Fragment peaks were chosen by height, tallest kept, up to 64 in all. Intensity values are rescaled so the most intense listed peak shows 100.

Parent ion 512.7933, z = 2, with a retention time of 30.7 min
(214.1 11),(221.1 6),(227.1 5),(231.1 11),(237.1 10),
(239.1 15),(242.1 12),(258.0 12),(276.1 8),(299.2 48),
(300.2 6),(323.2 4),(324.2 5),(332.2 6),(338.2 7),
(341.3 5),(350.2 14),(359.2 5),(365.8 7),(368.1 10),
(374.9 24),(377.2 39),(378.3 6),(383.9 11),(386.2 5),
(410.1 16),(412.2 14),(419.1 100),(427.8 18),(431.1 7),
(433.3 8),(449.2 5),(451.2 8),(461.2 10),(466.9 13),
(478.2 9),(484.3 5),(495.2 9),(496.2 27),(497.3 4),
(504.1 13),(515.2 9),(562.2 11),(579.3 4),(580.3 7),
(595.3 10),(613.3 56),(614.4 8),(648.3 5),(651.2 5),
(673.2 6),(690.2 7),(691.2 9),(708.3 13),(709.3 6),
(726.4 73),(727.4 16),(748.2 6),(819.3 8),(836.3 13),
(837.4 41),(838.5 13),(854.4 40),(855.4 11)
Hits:
* GLQLVHTEK [0.99]
Elemental formula: C45H77N13O14
Calculated monoisotopic mass: 1023.5713 Da
Matched intensity: 49%
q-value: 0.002
Protein match: 3-oxo-glucose-6-phosphate:glutamate aminotransferase (ntdA, O07566)
Precursor neutral mass: 1023.572 Da
Fragment matches: 276.1 (y2), 299.2 (b3), 359.2 (y3-H2O), 377.2 (y3), 378.3 (y3 M+1), 412.2 (b4), 427.8 (y7 2+), 484.3 (y8 2+), 496.2 (y4-H2O), 595.3 (y5-H2O), 613.3 (y5), 614.4 (y5 M+1), 648.3 (b6), 708.3 (y6-H2O), 726.4 (y6), 727.4 (y6 M+1), 837.4 (y7-NH3), 838.5 (y7-NH3 M+1), 854.4 (y7), 855.4 (y7 M+1)

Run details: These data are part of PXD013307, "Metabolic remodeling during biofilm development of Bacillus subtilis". Species of origin: Bacillus subtilis subsp. subtilis NCIB 3610 = ATCC 6051 = DSM 10. Recorded for this sample: strain: NCIB 3610; material: pellicle biofilm cells; time: 28 h. Cleavage enzyme: trypsin. Dissociation method: HCD. Fragment m/z values are accurate only to about 0.5.